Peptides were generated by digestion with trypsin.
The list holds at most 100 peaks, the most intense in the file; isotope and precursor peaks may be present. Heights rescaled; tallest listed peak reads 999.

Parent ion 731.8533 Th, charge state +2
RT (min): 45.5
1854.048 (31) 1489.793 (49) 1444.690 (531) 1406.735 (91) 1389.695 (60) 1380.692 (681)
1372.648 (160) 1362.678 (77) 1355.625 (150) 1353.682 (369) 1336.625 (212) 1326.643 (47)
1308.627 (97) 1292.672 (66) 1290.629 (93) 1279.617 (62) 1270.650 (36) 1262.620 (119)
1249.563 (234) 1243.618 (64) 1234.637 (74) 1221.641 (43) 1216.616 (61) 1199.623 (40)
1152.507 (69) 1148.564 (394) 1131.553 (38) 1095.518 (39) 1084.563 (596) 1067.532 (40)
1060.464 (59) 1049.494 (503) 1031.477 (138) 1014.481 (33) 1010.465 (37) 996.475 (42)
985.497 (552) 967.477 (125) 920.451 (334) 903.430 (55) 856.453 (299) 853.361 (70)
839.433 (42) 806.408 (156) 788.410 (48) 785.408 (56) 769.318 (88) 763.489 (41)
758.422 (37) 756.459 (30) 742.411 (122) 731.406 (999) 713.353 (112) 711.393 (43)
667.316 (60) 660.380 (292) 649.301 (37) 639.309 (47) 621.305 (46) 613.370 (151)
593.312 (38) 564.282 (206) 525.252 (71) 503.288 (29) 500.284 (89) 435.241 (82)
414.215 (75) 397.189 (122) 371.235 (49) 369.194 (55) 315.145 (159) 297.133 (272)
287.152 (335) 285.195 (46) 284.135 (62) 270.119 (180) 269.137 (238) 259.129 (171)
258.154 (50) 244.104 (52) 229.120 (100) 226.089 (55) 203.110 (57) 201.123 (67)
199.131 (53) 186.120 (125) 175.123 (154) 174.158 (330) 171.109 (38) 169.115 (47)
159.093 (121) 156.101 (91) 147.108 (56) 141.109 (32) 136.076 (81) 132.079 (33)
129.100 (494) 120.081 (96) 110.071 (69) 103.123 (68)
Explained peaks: [(435.241, "y3 +M[Oxidation]LR"), (564.282, "y4 +E"), (806.408, "y6 +EI"), (920.451, "y7 +N"), (1049.494, "y8 +E"), (525.252, "y8^2"), (1148.564, "y9 +V"), (315.145, "b2 +QW"), (414.215, "b3 +V"), (500.284, "y4-CH4SO"), (613.370, "y5-CH4SO"), (742.411, "y6-CH4SO"), (856.453, "y7-CH4SO"), (903.430, "y7-NH3"), (985.497, "y8-CH4SO"), (1031.477, "y8-H2O"), (1084.563, "y9-CH4SO"), (1270.650, "y10-CH4SO"), (297.133, "b2-H2O"), (397.189, "b3-NH3"), (769.318, "b6-NH3"), (1010.465, "b8-H2O"), (287.152, "a2"), (159.093, "immonium W")]
Interpretation: QWVENEIEM[Oxidation]LR
Confidence: secure
Modified residues: oxidation on M9
Molecular formula: C63H99N17O21S
Error: -0.1 ppm
Explained intensity: 36%
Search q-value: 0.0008
Observed mass: 1461.692 Da